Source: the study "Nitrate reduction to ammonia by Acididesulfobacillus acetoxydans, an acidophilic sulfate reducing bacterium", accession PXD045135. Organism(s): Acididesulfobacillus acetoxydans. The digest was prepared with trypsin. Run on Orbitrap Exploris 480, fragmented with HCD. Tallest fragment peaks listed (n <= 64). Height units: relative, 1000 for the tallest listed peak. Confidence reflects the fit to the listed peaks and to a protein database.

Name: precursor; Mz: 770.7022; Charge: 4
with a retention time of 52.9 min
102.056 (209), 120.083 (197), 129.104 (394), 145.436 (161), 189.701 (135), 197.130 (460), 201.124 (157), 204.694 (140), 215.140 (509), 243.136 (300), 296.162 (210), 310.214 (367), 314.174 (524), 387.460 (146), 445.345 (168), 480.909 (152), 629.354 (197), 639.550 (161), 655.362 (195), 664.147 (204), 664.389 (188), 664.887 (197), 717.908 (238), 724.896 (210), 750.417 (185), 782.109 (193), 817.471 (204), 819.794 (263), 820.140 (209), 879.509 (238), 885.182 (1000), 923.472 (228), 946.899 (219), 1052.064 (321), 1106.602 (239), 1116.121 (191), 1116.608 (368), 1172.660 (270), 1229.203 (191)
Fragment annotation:
y25³⁺ 885.182
b3 314.174
a2 215.140
int. PV 197.130
y1-H2O 129.104
int. LPV 310.214
y20²⁺ 1052.064
b2 243.136
y22²⁺ 1172.660
y23³⁺ 819.794
y13²⁺ 724.896
b3-H2O 296.162
a1 102.056
y22³⁺ 782.109
y23²⁺ 1229.203
y21²⁺ 1116.121
y7 750.417
First choice: ELALPVILKANGLDALNDLVEKAQALGYK, 0.90
PTMs: none; Calculated monoisotopic mass: 3078.7329 Da; Precursor error: +15.2 ppm; Explained intensity: 57%; Organism: Acididesulfobacillus acetoxydans